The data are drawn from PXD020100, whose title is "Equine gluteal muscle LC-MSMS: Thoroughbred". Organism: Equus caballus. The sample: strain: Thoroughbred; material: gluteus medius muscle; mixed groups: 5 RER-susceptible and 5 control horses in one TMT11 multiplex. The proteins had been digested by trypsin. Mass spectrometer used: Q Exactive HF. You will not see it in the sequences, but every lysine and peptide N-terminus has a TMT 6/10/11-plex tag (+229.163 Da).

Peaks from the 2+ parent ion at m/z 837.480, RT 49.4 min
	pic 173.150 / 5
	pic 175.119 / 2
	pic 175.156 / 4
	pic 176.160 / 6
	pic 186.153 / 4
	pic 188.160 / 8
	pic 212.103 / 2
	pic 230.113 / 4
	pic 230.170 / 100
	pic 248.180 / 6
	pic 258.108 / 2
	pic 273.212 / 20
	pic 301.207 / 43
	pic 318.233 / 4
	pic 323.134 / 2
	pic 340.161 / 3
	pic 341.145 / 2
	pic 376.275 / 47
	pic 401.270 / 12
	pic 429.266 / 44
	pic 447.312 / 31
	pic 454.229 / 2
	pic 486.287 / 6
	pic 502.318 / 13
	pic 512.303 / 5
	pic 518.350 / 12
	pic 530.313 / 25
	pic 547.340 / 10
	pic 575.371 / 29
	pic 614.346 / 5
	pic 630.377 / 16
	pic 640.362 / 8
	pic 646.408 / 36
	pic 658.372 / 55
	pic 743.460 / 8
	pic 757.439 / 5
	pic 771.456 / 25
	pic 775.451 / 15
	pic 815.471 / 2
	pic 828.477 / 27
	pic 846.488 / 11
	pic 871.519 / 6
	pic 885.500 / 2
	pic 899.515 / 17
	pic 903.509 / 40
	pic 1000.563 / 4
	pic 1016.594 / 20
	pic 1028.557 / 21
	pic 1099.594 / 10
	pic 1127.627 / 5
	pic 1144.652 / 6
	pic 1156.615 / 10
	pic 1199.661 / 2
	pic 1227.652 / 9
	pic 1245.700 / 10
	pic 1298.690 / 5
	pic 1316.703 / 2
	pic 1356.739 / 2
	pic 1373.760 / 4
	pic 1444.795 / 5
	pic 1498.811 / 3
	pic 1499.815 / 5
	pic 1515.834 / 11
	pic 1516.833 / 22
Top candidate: AQTQLGAEAGAAK [99%]
Modified residues: only the fixed ones | Calculated mass: 1672.9514 Da | Explained intensity: 87% | Bond coverage: 12 of 12 | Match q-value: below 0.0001 | Neutral mass: 1672.945 Da
Assigned peaks:
	pic 173.150 / 5 (?)
	pic 175.119 / 2 (?)
	pic 175.156 / 4 (?)
	pic 176.160 / 6 (?)
	pic 186.153 / 4 (?)
	pic 188.160 / 8 (?)
	pic 212.103 / 2 (int. QT-H2O)
	pic 230.113 / 4 (int. QT)
	pic 230.170 / 100 (whole tag)
	pic 248.180 / 6 (?)
	pic 258.108 / 2 (int. GAE)
	pic 273.212 / 20 (a1)
	pic 301.207 / 43 (b1)
	pic 318.233 / 4 (?)
	pic 323.134 / 2 (?)
	pic 340.161 / 3 (?)
	pic 341.145 / 2 (?)
	pic 376.275 / 47 (y1)
	pic 401.270 / 12 (a2)
	pic 429.266 / 44 (b2)
	pic 447.312 / 31 (y2)
	pic 454.229 / 2 (?)
	pic 486.287 / 6 (?)
	pic 502.318 / 13 (a3)
	pic 512.303 / 5 (b3-H2O)
	pic 518.350 / 12 (y3)
	pic 530.313 / 25 (b3)
	pic 547.340 / 10 (?)
	pic 575.371 / 29 (y4)
	pic 614.346 / 5 (y11-H2O^2)
	pic 630.377 / 16 (a4)
	pic 640.362 / 8 (b4-H2O)
	pic 646.408 / 36 (y5)
	pic 658.372 / 55 (b4)
	pic 743.460 / 8 (a5)
	pic 757.439 / 5 (y6-H2O)
	pic 771.456 / 25 (b5)
	pic 775.451 / 15 (y6)
	pic 815.471 / 2 (?)
	pic 828.477 / 27 (b6)
	pic 846.488 / 11 (y7)
	pic 871.519 / 6 (a7)
	pic 885.500 / 2 (y8-H2O)
	pic 899.515 / 17 (b7)
	pic 903.509 / 40 (y8)
	pic 1000.563 / 4 (a8)
	pic 1016.594 / 20 (y9)
	pic 1028.557 / 21 (b8)
	pic 1099.594 / 10 (b9)
	pic 1127.627 / 5 (y10-NH3)
	pic 1144.652 / 6 (y10)
	pic 1156.615 / 10 (b10)
	pic 1199.661 / 2 (a11)
	pic 1227.652 / 9 (b11)
	pic 1245.700 / 10 (y11)
	pic 1298.690 / 5 (b12)
	pic 1316.703 / 2 (?)
	pic 1356.739 / 2 (y12-NH3)
	pic 1373.760 / 4 (y12)
	pic 1444.795 / 5 (?)
	pic 1498.811 / 3 (?)
	pic 1499.815 / 5 (?)
	pic 1515.834 / 11 (?)
	pic 1516.833 / 22 (?)